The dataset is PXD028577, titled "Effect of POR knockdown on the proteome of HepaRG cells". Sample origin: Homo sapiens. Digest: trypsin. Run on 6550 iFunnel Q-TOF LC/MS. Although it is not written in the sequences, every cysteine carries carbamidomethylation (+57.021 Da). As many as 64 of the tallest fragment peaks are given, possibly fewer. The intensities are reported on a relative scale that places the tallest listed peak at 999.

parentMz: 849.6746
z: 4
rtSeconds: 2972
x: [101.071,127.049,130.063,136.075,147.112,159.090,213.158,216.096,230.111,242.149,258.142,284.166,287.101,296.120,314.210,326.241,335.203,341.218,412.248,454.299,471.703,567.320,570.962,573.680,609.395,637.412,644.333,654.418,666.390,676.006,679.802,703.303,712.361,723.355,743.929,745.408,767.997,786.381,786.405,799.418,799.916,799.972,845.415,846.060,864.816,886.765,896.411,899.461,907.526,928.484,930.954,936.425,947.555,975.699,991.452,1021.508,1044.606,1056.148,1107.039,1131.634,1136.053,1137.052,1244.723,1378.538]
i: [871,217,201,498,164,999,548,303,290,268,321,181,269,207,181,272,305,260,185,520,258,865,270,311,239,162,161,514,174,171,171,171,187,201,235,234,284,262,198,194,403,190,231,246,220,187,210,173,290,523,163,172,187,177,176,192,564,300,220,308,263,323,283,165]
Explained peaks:
| m/z | ion |
|---|---|
| 147.112 | y1 |
| 567.320 | y5 |
| 284.166 | y5++ |
| 666.390 | y6 |
| 907.526 | y8 |
| 799.418 | y14++ |
| 570.962 | y15+++ |
| 899.461 | y16++ |
| 1107.039 | y20++ |
| 845.415 | precursor-NH3++++ |
| 258.142 | int. GSL |
| 341.218 | int. QLV |
| 101.071 | imm. Q |
| 136.075 | imm. Y |
| 159.090 | imm. W |
Call: LGFQEFYIQGGDWGSLICTNMAQLVPSHVK
Match confidence: fairly confident, 90%
Molecular formula: C154H231N39O44S2
Calculated mass: 3394.6479 Da
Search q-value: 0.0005
Protein match: Epoxide hydrolase 1 (EPHX1, P07099)
Position in protein: 215-244
Likely also present: VLIGALSPGLAADFLLK [z=2] - b2 213.158, b3 326.241, b5 454.299, b7 654.418, y9 947.555, y10 1044.606, y11 1131.634, y12 1244.723